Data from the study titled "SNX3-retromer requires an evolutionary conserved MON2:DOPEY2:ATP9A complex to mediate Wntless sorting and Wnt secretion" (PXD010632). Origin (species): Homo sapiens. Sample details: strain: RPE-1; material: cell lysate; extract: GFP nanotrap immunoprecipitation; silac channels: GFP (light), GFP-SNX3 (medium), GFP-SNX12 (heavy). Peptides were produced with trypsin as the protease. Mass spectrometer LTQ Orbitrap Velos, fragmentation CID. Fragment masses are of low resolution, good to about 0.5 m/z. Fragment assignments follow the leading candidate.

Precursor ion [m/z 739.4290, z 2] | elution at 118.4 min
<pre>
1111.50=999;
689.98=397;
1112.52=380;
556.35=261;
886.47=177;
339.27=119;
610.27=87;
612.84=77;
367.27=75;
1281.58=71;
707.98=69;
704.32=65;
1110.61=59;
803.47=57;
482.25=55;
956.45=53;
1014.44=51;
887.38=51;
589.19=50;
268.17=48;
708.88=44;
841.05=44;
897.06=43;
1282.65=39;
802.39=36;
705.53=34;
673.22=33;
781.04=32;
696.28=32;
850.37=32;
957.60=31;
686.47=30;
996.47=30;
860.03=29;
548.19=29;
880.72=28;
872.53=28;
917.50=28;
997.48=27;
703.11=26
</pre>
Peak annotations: 1111.50 (y9) | 689.98 (y12(2+)) | 1112.52 (y9 isotope) | 556.35 (y9(2+)) | 886.47 (y7) | 339.27 (a4) | 610.27 (y5) | 612.84 (y10(2+)) | 367.27 (b4) | 1281.58 (y11) | 482.25 (y4) | 1014.44 (y8) | 887.38 (y7 isotope) | 1282.65 (y11 isotope) | 850.37 (b8-H2O)
ID: VPGLPQYLQSLTR[Label:13C(6)]
Assignment confidence: 0.99
Elemental formula: C61[13C]6H110N18O19 | Theoretical neutral mass: 1476.8396 Da | Precursor error: +2.6 ppm | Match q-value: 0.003 | Protein match: tRNA (32-2'-O)-methyltransferase regulator THADA (THADA, Q6YHU6) | Protein's organism: Homo sapiens | Order not shown by the fragments: Y7-L8, S10-R13